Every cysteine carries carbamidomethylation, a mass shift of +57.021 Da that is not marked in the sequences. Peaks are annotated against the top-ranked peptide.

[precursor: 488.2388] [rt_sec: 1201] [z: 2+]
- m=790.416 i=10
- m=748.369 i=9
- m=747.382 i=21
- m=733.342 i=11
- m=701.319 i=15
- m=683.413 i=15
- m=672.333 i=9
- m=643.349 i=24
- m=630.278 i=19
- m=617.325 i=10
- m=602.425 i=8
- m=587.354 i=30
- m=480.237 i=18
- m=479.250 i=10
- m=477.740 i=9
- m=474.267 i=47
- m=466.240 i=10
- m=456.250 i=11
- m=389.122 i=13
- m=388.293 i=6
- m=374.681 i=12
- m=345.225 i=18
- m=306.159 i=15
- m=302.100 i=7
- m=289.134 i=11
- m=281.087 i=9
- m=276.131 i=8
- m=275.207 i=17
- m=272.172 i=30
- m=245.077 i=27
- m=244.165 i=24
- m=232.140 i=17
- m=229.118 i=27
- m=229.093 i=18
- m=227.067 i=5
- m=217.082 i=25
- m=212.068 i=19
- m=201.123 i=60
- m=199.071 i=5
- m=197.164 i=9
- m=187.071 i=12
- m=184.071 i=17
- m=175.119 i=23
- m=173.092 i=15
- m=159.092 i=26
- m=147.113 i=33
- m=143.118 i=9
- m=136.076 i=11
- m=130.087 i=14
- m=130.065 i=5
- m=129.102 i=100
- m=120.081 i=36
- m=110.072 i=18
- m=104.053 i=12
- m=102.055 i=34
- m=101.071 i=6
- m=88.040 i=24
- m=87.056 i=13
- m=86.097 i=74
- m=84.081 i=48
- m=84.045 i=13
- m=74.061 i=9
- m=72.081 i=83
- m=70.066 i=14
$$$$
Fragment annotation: imm E-H2O = 84.045; imm L/I = 86.097; a1+ = 87.056; imm E = 102.055; y1+ = 175.119; b2-NH3+ = 212.068; b2+ = 229.093; y2+ = 232.140; y3+ = 345.225; b3+ = 389.122; y4+ = 474.267; y5+ = 587.354; y6+ = 747.382
Matches:
  NNCIELGR | near certain, 99%
Modified residues: only the fixed ones | Chemical formula: C38H66N14O14S | Theoretical neutral mass: 974.4604 Da | Mass error: +2.7 ppm | Intensity explained: 26% | Backbone bonds with an ion: 6 of 7 | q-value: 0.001 | Species: Psylliodes chrysocephalus | Residues whose order the peaks leave open: none

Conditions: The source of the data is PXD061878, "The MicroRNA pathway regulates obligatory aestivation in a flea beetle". Origin (species): Psylliodes chrysocephalus. Recorded for this sample: material: whole body, adult females (pool of 4). The proteins were cleaved with trypsin. The measurements used Q Exactive as the mass spectrometer and HCD for fragmentation.